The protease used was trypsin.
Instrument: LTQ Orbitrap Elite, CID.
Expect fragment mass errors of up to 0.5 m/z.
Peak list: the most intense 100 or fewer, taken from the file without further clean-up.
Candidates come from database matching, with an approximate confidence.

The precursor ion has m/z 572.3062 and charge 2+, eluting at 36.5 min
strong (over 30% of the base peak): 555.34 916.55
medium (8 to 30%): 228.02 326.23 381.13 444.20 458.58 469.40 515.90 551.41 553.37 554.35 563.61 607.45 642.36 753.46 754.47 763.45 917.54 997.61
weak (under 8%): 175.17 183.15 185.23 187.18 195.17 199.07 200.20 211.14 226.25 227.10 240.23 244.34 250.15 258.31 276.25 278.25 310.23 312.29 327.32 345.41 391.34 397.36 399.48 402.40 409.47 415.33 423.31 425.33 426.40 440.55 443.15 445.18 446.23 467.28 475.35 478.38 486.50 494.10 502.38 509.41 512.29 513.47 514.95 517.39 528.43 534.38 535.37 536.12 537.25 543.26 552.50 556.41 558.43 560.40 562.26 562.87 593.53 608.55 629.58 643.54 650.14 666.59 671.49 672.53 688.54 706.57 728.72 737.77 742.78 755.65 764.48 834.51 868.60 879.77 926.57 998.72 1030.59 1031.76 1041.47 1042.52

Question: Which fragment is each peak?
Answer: y(2) at 310.23, y(3) at 423.31, y(4) at 551.41, y(6) at 753.46, y(7) at 916.55, y(8) at 1030.59, y(8)++ at 515.90, b(3) at 391.34, b(7) at 834.51, b(8) at 997.61, y(4)-NH3 at 534.38, b(2)-NH3 at 211.14, prec-H2O++ at 563.61, y(4) isotope at 552.50, y(6) isotope at 754.47, y(7) isotope at 917.54, b(8) isotope at 998.72

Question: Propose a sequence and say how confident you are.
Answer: INYSDKLYK
Reliability: confident, 99%